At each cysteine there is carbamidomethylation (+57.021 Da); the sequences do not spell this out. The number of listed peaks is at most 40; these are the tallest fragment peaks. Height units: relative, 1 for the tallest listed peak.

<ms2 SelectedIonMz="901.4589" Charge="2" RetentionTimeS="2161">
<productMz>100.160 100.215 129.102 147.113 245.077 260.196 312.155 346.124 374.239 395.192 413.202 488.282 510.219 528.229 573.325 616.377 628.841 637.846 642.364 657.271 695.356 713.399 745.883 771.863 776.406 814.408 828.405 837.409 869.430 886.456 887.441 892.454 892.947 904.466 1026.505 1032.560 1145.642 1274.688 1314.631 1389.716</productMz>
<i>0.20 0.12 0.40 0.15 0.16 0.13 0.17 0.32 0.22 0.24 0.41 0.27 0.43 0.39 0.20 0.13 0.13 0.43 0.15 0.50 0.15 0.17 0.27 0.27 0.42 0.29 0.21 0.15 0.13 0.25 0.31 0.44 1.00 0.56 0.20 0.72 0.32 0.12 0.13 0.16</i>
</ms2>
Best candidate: (pyro)-QSITDELKQCKNNLK (confident)
Modifications: cyclisation to pyroglutamate on the N-terminus
Elemental formula: C75H128N22O27S
Theoretical neutral mass: 1800.9040 Da
Precursor mass error: -0.4 ppm
Share of listed intensity explained: 87%
Bonds covered: 12 of 14
Precursor neutral mass: 1800.903 Da
Order taken from the database: Q1-I3
Peak annotations:
y1 147.113
y2 260.196
y3 374.239
y4 488.282
y5 616.377
y6 776.406
y7 904.466
y8 1032.560
y9 1145.642
y9++ 573.325
y10 1274.688
y10++ 637.846
y11 1389.716
y11++ 695.356
y12++ 745.883
b3 312.155
b4 413.202
b5 528.229
b6 657.271
b9 1026.505
b11 1314.631
b13++ 771.863
b14++ 828.405
y1-H2O 129.102
y7-NH3 887.441
y10-H2O++ 628.841
b4-H2O 395.192
b5-H2O 510.219
parent-H2O++ 892.454
parent-NH3++ 892.947
internal-DE 245.077
internal-TDE 346.124

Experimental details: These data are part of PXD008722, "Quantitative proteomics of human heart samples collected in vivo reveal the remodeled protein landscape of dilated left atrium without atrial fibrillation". Species sampled: Homo sapiens. The sample: material: right atrium biopsy; clinical group: mitral valve regurgitation; fraction: 11. Protease: trypsin. How were the spectra acquired? On Q Exactive, using HCD.